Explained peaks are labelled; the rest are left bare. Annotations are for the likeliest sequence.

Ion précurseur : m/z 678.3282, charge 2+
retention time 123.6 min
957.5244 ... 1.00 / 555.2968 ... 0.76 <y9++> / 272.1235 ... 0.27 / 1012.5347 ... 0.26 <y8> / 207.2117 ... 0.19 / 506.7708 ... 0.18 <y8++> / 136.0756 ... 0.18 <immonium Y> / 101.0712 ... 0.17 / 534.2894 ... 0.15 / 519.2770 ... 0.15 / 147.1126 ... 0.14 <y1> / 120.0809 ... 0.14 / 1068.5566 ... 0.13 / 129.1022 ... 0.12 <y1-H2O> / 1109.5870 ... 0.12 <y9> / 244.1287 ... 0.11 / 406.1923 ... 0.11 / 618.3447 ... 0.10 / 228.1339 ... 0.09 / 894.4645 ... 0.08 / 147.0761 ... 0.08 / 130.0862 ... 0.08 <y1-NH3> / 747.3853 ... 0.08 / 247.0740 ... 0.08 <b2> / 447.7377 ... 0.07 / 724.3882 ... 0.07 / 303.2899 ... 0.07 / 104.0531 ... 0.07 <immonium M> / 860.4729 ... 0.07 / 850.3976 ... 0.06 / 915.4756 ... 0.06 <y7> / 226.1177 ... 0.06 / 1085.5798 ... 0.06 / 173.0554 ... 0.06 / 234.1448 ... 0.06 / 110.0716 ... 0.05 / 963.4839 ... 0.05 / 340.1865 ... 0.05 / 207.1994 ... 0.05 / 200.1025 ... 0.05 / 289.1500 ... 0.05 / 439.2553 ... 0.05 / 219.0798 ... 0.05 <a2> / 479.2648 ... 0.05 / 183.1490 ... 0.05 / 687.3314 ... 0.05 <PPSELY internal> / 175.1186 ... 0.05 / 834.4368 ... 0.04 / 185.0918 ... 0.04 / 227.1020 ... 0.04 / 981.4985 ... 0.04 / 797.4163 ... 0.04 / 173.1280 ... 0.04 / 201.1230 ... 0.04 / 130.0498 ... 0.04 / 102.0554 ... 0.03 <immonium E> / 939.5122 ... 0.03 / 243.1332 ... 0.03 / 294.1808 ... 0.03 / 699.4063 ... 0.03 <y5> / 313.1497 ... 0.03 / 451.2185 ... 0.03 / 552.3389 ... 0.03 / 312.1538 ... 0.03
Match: MDPPSELYYLK - very high
Chemical formula: C63H94N12O19S
Explained intensity: 33%
Protein's organism: Mus musculus
Order not shown by the fragments: M1-D2, S5-E6, L7-L10
Further peaks fit a co-eluting peptide: DGVQPLEVLGDSK/2 at m/z 678.85, with 173.0554 is b2, 234.1448 is y2, 272.1235 is b3, 406.1923 is y4, 519.2770 is y5, 618.3447 is y6, 747.3853 is y7, 860.4729 is y8, 957.5244 is y9, 1085.5798 is y10

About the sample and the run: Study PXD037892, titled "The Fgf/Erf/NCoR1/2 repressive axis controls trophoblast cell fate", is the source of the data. The sample material stems from Mus musculus. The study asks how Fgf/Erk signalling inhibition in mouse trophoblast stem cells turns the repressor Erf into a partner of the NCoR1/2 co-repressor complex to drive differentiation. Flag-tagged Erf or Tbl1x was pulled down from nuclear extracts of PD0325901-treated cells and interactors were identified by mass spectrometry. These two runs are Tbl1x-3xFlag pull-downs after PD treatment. Recorded for this sample: strain: TSGFP trophoblast stem cell line; material: trophoblast stem cells; genotype: Tbl1x-3xFlag overexpression; treatment: PD0325901; dose: 3 µM; extract: anti-FLAG co-immunoprecipitation of nuclear extract, on-bead digest; method: Q Exactive HF. The digesting enzyme was trypsin. MS/MS fragmentation: HCD.